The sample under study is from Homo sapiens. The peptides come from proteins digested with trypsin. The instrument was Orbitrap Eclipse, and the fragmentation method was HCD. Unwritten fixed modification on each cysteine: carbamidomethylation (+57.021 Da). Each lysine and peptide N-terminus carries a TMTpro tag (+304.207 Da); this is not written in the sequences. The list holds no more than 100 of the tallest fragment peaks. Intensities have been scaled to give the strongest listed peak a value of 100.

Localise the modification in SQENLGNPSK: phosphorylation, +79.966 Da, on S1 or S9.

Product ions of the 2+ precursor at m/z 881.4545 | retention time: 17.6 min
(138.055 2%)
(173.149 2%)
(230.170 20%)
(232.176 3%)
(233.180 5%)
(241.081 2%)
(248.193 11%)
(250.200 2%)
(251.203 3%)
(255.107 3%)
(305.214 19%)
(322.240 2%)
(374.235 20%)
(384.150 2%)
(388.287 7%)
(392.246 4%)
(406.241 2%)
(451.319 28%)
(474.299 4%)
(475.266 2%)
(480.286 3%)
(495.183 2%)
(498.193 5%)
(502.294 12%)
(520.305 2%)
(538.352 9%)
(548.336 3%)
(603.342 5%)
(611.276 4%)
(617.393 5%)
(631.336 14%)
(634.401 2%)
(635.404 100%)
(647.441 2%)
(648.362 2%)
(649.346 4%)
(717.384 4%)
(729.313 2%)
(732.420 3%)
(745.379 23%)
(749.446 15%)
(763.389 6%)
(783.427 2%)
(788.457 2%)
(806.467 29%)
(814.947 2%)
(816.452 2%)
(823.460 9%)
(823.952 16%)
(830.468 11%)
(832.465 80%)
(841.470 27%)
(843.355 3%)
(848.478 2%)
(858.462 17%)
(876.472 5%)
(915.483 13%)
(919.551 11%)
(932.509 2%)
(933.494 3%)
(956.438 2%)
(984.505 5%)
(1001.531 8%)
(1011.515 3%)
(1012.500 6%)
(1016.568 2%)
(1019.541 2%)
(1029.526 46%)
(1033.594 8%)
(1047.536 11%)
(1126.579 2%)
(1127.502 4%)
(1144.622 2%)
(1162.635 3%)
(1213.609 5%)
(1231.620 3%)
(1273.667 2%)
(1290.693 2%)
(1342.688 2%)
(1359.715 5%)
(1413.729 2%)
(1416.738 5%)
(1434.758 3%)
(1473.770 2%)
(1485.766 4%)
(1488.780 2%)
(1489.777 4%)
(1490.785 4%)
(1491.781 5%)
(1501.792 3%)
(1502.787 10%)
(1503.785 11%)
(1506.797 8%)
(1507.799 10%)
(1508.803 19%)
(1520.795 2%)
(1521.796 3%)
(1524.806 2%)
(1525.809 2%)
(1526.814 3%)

There is a fit between y3 at 635.404, y4 at 749.446 and y5 at 806.467 and S1, and none between y3 at 635.404, y4 at 749.446 and y5 at 806.467 and S9. Answer: S1 (S[Phospho]QENLGNPSK).

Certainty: 0.99
Peaks accounted for: 635.40 -> y3 | 832.47 -> precursor-H3PO4^2 | 1029.53 -> b7-H3PO4 | 806.47 -> y5 | 451.32 -> y1 | 745.38 -> b4-H3PO4 | 305.21 -> cleaved tag | 858.46 -> b5-H3PO4 | 749.45 -> y4 | 631.34 -> b3-H3PO4 | 915.48 -> b6-H3PO4 | 502.29 -> b2-H3PO4 | 919.55 -> y6 | 538.35 -> y2 | 1033.59 -> y7 | 617.39 -> y3-H2O | 1213.61 -> b9-H3PO4 | 1127.50 -> b7 | 1162.64 -> y8 | 732.42 -> y4-NH3 | 843.36 -> b4 | 956.44 -> b5 | 1144.62 -> y8-H2O | 1290.69 -> y9 | 729.31 -> b3 | 1126.58 -> b8-H3PO4 | 1016.57 -> y7-NH3 | 788.46 -> y5-H2O | 1273.67 -> y9-NH3